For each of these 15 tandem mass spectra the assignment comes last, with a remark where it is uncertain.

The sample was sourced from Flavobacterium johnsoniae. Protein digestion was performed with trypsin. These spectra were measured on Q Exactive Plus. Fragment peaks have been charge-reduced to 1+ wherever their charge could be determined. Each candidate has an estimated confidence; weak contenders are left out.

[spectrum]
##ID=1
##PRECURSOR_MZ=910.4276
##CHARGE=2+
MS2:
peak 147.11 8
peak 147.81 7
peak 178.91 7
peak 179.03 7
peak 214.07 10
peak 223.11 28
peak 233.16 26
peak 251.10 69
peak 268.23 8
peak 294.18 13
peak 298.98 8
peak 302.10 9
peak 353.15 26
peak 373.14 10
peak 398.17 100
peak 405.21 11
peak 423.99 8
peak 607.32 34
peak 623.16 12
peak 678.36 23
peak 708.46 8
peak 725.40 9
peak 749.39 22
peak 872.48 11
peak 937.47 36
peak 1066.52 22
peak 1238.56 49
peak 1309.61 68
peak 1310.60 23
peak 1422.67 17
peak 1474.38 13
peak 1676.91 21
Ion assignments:
mz,ion
147.11,y1 +K
294.18,y2 +F
607.32,y5 +GQQ
678.36,y6 +A
749.39,y7 +A
937.47,y9 +ST
1066.52,y10 +E
1238.56,y11 +D[Carbamidomethyl]
1309.61,y12 +A
1422.67,y13 +I
251.10,b2 +SY
398.17,b3 +F
405.21,y3-NH3
223.11,a2
302.10,internal D[Carbamidomethyl]E
373.14,internal AD[Carbamidomethyl]E
Leading candidate: SYFIAD[Carbamidomethyl]ESTAAGQQFK
Reliability: 75%
Measured neutral mass: 1818.841 Da

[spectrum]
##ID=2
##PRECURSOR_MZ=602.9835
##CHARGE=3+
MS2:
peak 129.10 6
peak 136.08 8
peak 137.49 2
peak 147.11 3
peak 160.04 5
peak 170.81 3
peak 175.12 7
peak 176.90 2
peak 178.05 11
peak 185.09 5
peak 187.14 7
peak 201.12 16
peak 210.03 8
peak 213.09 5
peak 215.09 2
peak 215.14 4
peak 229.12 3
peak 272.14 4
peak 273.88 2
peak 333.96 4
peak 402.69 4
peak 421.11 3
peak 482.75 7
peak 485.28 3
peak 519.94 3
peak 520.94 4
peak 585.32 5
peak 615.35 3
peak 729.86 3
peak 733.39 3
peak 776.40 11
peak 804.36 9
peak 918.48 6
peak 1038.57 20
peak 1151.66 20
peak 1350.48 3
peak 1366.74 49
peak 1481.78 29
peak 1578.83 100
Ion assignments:
mz,ion
175.12,y1 +R
1038.57,y8
1151.66,y9 +I
1366.74,y11 +SQ
1481.78,y12 +D
1578.83,y13 +P
229.12,b2 +VE
201.12,a2
185.09,internal PD-CO
213.09,internal PD
Leading candidate: VEPDSQIVVPERPE[Carbamidomethyl]R
Reliability: 20%
Not ruled out: VEPDSQIVVPE[Carbamidomethyl]RPER - 20%
These differ only in where the modification sits.
Measured neutral mass: 1805.929 Da

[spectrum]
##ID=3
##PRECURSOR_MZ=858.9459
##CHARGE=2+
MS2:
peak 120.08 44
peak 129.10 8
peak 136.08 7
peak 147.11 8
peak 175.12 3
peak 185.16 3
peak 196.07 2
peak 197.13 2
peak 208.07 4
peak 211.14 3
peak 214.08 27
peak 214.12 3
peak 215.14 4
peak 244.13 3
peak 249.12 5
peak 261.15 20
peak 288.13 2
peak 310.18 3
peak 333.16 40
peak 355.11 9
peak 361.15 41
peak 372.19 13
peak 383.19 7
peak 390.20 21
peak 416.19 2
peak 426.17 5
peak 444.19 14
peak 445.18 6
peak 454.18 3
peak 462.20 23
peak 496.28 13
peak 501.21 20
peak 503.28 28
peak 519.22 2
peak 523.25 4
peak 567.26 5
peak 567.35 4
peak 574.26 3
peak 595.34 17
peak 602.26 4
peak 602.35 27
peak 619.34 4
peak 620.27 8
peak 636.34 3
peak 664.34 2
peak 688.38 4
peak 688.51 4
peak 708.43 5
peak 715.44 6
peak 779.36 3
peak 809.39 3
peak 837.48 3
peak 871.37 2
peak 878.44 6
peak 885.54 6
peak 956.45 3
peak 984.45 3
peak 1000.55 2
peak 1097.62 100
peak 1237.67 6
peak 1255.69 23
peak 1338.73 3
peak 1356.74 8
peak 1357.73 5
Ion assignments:
mz,ion
147.11,y1 +K
261.15,y2 +N
390.20,y3 +E
503.28,y4 +I
602.35,y5 +V
715.44,y6 +I
885.54,y8 +GL
1097.62,y10 +PD
1255.69,y12 +GT
1356.74,y13 +T
214.08,b2 +[Formyl]-AN
361.15,b3 +F
462.20,b4 +T
519.22,b5 +G
620.27,b6 +T
129.10,y1-H2O
244.13,y2-NH3
372.19,y3-H2O
1338.73,y13-H2O
196.07,b2-H2O
444.19,b4-H2O
445.18,b4-NH3
501.21,b5-H2O
602.26,b6-H2O
333.16,a3
249.12,internal FT
383.19,internal PDGL
496.28,internal PDGLI
595.34,internal PDGLIV
120.08,Imm-F
Leading candidate: [Formyl]-ANFTGTPDGLIVIENK
Reliability: 90%
Intensity explained: 81% | Measured neutral mass: 1715.877 Da

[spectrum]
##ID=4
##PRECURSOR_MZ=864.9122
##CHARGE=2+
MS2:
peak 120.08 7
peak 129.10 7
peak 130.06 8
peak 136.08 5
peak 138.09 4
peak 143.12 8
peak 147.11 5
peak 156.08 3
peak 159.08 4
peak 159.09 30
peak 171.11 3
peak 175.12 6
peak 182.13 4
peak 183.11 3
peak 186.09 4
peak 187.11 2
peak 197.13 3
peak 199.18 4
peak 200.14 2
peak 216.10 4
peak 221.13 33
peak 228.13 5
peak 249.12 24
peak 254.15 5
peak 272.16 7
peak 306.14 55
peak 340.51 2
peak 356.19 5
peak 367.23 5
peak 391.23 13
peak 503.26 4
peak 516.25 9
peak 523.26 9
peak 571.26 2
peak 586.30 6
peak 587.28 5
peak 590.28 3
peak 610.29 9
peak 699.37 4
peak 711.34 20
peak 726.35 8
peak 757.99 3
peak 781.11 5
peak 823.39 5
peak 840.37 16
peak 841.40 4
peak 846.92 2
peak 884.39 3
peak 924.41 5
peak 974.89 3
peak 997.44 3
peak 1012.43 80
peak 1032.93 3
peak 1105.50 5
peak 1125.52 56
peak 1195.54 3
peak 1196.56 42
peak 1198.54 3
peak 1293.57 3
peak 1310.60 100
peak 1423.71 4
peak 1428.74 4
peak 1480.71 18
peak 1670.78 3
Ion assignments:
mz,ion
175.12,y1 +R
523.26,y4 +GYQ
610.29,y5 +S
711.34,y6 +T
840.37,y7 +E
1012.43,y8 +D[Carbamidomethyl]
1125.52,y9 +L
1196.56,y10 +A
1310.60,y11 +N
1480.71,y13 +GI
249.12,b2 +TF
306.14,b3 +G
1293.57,y11-NH3
516.25,b5-NH3
586.30,b6-H2O
587.28,b6-NH3
221.13,a2
143.12,internal GI-CO
171.11,internal GI
186.09,internal NA
200.14,internal IN-CO
228.13,internal IN
356.19,internal GINA
120.08,Imm-F
136.08,Imm-Y
Leading candidate: TFGINALD[Carbamidomethyl]ETSGYQR
Reliability: 75%
Measured neutral mass: 1727.810 Da

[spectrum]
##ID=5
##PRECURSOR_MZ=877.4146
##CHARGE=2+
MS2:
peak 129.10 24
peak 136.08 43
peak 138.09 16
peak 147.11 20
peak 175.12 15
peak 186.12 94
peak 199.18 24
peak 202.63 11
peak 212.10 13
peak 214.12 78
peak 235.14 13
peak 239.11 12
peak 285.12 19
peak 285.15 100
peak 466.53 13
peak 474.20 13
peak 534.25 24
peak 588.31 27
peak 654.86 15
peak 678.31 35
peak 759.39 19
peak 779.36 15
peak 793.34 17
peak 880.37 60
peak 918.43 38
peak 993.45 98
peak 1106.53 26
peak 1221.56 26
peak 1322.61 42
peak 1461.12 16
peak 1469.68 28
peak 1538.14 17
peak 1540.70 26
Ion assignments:
mz,ion
147.11,y1 +K
534.25,y4 +SE[Carbamidomethyl]N
678.31,y6 +GS
793.34,y7 +D
880.37,y8 +S
993.45,y9 +L
1106.53,y10 +I
1221.56,y11 +D
1322.61,y12 +T
1469.68,y13 +F
1540.70,y14 +A
214.12,b2 +NV
285.15,b3 +A
129.10,y1-H2O
186.12,a2
Leading candidate: NVAFTDILSDGSSE[Carbamidomethyl]NK
Reliability: 70%
Measured neutral mass: 1752.815 Da

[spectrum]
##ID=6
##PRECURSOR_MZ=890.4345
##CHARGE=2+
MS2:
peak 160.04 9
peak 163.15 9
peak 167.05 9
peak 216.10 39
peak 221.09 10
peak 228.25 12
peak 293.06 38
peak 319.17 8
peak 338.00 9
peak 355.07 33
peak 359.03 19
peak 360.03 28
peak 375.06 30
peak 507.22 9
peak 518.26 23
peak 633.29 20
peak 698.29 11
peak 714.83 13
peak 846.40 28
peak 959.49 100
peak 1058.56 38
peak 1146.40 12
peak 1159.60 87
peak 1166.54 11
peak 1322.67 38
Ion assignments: none made
Leading candidate: not identified
Measured neutral mass: 1778.854 Da

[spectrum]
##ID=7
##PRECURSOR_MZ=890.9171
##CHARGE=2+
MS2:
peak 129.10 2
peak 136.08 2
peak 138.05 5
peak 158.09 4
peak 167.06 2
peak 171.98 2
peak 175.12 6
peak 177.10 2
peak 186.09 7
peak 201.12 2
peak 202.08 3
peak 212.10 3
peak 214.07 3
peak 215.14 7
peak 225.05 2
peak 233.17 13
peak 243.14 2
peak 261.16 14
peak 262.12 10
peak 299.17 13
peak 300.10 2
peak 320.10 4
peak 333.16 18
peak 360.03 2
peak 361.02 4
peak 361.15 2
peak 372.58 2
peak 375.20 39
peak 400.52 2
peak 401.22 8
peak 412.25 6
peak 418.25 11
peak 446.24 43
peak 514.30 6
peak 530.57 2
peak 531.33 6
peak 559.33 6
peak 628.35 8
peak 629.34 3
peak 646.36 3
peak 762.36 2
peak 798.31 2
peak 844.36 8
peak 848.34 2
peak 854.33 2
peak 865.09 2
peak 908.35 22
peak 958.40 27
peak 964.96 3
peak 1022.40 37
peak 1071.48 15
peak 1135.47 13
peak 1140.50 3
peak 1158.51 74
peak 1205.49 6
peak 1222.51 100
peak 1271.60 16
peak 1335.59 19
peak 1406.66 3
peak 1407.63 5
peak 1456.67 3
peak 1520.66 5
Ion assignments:
mz,ion
175.12,y1 +R
908.35,y7
1022.40,y8 +N
1135.47,y9 +L
1222.51,y10 +S
1335.59,y11 +I
1406.66,y12 +A
1520.66,y13 +N
261.16,b2 +IF
375.20,b3 +N
446.24,b4 +A
559.33,b5 +I
646.36,b6 +S
158.09,y1-NH3
844.36,y7-CH4SO
958.40,y8-CH4SO
1071.48,y9-CH4SO
1158.51,y10-CH4SO
1205.49,y10-NH3
1271.60,y11-CH4SO
628.35,b6-H2O
629.34,b6-NH3
233.17,a2
418.25,a4
531.33,a5
186.09,internal NA
201.12,internal IS
262.12,internal FN
299.17,internal NAI
333.16,internal FNA
Leading candidate: IFNAISLNGD[Carbamidomethyl]NM[Oxidation]NER
Reliability: 40%
Not ruled out: IFNAISLNGDNM[Oxidation]NE[Carbamidomethyl]R - 35%
These differ only in where the modification sits.
Measured neutral mass: 1779.820 Da

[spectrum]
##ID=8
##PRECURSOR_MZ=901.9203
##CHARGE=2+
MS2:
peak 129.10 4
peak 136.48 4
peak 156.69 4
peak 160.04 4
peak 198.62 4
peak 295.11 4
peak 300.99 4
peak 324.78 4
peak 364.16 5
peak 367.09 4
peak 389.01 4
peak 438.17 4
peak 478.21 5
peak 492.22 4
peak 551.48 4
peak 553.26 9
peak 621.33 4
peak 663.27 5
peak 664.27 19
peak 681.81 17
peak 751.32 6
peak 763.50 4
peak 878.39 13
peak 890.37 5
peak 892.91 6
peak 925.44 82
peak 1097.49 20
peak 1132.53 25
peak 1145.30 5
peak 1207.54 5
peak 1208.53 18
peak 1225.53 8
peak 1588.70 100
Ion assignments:
mz,ion
553.26,y4
925.44,y7 +PQF
1097.49,y9 +GD
1225.53,y10 +Q
681.81,y11++ +H
1588.70,y13 +PE
878.39,b8
129.10,y1-H2O
1207.54,y10-H2O
1208.53,y10-NH3
892.91,p-H2O++
364.16,internal PEH
492.22,internal PEHQ
664.27,internal PEHQGD
Leading candidate: LTPEHQGDPQFSD[Carbamidomethyl]FK
Reliability: 40%
Measured neutral mass: 1801.826 Da

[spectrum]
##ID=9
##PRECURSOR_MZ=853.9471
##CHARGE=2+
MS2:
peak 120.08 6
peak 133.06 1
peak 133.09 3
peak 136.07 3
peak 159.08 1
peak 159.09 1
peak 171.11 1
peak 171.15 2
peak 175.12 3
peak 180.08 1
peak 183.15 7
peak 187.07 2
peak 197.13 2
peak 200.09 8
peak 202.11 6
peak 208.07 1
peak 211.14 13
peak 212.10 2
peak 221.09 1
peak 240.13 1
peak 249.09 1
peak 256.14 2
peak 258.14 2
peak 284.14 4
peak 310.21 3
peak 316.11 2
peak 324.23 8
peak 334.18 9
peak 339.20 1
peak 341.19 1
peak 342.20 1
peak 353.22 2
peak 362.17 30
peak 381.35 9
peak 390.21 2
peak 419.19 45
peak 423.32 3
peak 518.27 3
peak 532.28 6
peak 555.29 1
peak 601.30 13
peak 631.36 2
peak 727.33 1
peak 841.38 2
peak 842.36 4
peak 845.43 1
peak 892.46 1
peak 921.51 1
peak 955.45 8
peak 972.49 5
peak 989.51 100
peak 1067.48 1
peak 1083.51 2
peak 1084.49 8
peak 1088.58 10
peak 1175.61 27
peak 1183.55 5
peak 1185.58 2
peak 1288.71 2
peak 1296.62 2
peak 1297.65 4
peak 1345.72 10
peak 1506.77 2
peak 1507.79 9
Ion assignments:
mz,ion
175.12,y1 +R
390.21,y3 +TN
518.27,y4 +Q
631.36,y5 +I
892.46,y7 +NF
989.51,y8 +P
1088.58,y9 +V
1175.61,y10 +S
1288.71,y11 +L
1345.72,y12 +G
249.09,b2 +[Formyl]-GY
362.17,b3 +I
419.19,b4 +G
532.28,b5 +L
972.49,y8-NH3
601.30,b6-H2O
221.09,a2
334.18,a3
845.43,p-NH3++
171.11,internal IG
197.13,internal VP
212.10,internal PN
240.13,internal GLS-H2O
258.14,internal GLS
120.08,Imm-F
136.07,Imm-Y
Leading candidate: [Formyl]-GYIGLSVPNFIQTNR
Reliability: 90%
Intensity explained: 68% | Measured neutral mass: 1705.880 Da

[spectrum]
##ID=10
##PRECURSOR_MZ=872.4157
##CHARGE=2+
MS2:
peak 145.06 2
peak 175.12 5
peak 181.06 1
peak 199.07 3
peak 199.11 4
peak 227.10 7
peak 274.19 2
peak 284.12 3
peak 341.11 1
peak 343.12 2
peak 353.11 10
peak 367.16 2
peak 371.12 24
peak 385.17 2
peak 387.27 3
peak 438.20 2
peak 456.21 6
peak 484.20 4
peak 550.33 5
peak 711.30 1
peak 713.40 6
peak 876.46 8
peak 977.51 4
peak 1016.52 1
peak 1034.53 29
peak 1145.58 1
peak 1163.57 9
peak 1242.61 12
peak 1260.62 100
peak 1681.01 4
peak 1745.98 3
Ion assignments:
mz,ion
175.12,y1 +R
274.19,y2 +V
387.27,y3 +I
550.33,y4 +Y
713.40,y5 +Y
876.46,y6 +Y
977.51,y7 +T
1034.53,y8 +G
1163.57,y9 +E
1260.62,y10 +P
371.12,b4
484.20,b5 +L
1016.52,y8-H2O
1242.61,y10-H2O
199.07,b2-H2O
353.11,b4-H2O
343.12,a4
456.21,a5
199.11,internal PE-CO
227.10,internal PE
284.12,internal PEG
385.17,internal PEGT
711.30,internal PEGTYY
Leading candidate: ESN[Ammonia-loss]GLPEGTYYYIVR
Reliability: 75%
Measured neutral mass: 1742.817 Da

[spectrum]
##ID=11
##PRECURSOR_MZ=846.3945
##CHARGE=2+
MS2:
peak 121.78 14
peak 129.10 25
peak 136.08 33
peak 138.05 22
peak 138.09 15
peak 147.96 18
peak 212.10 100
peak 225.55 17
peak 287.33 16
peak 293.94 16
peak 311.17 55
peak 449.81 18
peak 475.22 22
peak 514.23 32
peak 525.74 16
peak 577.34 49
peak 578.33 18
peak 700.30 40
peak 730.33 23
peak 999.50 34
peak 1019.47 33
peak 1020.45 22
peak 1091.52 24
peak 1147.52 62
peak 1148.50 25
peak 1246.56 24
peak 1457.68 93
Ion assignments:
mz,ion
514.23,y4
700.30,y5 +W
1019.47,y8 +GVY
1147.52,y10 +GA
1246.56,y11 +V
1457.68,y13 +PN
129.10,y1-H2O
311.17,internal PNV
136.08,Imm-Y
Leading candidate: FSPNVGAGVYWHS[Formyl]DK
Reliability: 35%
Measured neutral mass: 1690.774 Da

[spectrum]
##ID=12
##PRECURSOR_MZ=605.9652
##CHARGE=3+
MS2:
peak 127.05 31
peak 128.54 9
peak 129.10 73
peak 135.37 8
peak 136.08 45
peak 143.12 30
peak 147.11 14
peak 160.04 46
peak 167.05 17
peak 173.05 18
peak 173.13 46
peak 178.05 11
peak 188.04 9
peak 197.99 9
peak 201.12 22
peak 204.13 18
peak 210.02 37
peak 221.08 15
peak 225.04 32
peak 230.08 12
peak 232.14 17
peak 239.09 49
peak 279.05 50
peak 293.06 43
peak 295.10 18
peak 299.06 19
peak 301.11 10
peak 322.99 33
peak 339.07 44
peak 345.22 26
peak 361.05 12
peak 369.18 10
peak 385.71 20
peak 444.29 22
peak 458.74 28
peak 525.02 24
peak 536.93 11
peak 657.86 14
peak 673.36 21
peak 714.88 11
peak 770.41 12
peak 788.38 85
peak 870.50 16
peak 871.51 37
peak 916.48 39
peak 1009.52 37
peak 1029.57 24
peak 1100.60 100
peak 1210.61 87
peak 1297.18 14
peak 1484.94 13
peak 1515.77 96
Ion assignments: none made
Leading candidate: unidentified
Measured neutral mass: 1814.874 Da

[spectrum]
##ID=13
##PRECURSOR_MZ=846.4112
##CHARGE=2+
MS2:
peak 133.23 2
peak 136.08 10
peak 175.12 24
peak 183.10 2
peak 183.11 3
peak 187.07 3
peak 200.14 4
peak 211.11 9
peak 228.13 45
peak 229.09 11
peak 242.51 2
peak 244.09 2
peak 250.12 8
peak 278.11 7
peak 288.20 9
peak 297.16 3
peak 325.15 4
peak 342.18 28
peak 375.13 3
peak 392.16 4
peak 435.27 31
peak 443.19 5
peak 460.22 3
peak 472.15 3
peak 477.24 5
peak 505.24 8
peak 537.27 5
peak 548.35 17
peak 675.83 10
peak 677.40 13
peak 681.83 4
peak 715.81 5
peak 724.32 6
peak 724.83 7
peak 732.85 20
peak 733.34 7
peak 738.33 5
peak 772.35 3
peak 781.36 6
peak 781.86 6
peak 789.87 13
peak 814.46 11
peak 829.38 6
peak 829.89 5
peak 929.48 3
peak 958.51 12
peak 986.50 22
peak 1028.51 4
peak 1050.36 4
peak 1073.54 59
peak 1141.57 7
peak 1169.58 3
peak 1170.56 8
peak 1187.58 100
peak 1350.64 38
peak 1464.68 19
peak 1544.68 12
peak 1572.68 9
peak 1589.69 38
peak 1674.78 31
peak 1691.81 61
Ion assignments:
mz,ion
175.12,y1 +R
288.20,y2 +L
435.27,y3 +F
548.35,y4 +I
677.40,y5 +E
814.46,y6 +H
929.48,y7 +S[Formyl]
986.50,y8 +G
1073.54,y9 +S
537.27,y9++
1187.58,y10 +N
1350.64,y11 +Y
675.83,y11++
1464.68,y12 +N
732.85,y12++
789.87,y13++ +N
228.13,b2 +LN
342.18,b3 +N
505.24,b4 +Y
1169.58,y10-H2O
1170.56,y10-NH3
211.11,b2-NH3
325.15,b3-NH3
200.14,a2
477.24,a4
1691.81,p
229.09,internal NN
250.12,internal NY-CO
278.11,internal NY
392.16,internal NNY
136.08,Imm-Y
Leading candidate: LNNYNSGS[Formyl]HEIFLR
Reliability: 85%
Intensity explained: 75% | Measured neutral mass: 1690.808 Da

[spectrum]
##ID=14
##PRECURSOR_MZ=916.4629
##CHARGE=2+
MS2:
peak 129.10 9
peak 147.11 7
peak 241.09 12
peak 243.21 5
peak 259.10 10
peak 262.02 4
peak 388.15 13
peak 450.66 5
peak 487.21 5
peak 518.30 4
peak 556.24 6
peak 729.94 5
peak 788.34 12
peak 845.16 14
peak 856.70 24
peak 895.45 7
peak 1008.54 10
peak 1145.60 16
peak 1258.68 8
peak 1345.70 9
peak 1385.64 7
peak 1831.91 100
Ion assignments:
mz,ion
147.11,y1 +K
518.30,y6
895.45,y9 +YDV
1008.54,y10 +I
1145.60,y11 +H
1258.68,y12 +L
1345.70,y13 +S
259.10,b2 +[Carbamidomethyl]-NS
388.15,b3 +E
487.21,b4 +V
129.10,y1-H2O
241.09,b2-H2O
556.24,b5-H2O
1831.91,p
Leading candidate: [Carbamidomethyl]-NSEVSLHIYDVAAGTAK
Reliability: 75%
Measured neutral mass: 1830.911 Da

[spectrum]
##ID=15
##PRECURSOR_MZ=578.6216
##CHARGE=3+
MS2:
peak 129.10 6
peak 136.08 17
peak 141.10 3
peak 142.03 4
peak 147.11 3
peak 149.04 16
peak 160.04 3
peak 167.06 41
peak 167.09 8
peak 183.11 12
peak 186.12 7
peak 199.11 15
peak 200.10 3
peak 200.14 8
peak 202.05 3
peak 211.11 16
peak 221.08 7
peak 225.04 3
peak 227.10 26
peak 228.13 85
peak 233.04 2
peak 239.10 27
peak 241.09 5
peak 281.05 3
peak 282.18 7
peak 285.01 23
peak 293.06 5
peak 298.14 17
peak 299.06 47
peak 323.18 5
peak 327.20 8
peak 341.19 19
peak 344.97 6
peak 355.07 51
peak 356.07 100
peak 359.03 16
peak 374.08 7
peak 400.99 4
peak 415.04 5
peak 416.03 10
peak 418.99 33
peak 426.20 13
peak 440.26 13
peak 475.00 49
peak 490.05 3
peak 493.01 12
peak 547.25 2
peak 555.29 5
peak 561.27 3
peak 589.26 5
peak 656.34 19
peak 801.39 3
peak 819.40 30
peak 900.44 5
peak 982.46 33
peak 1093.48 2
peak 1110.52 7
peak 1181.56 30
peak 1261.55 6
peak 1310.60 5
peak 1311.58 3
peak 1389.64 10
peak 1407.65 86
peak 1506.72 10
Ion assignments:
mz,ion
147.11,y1 +K
341.19,y2 +H[Carbamidomethyl]
440.26,y3 +V
555.29,y4 +D
656.34,y5 +T
819.40,y6 +Y
982.46,y7 +Y
1110.52,y8 +Q
1181.56,y9 +A
1310.60,y10 +E
1407.65,y11 +P
1506.72,y12 +V
228.13,b2 +LN
327.20,b3 +V
129.10,y1-H2O
323.18,y2-H2O
801.39,y6-H2O
547.25,y8-NH3++
1389.64,y11-H2O
211.11,b2-NH3
200.14,a2
298.14,internal PEA
426.20,internal PEAQ
589.26,internal PEAQY
136.08,Imm-Y
Leading candidate: LNVPEAQYYTDVH[Carbamidomethyl]K
Reliability: 90%
Intensity explained: 44% | Measured neutral mass: 1732.843 Da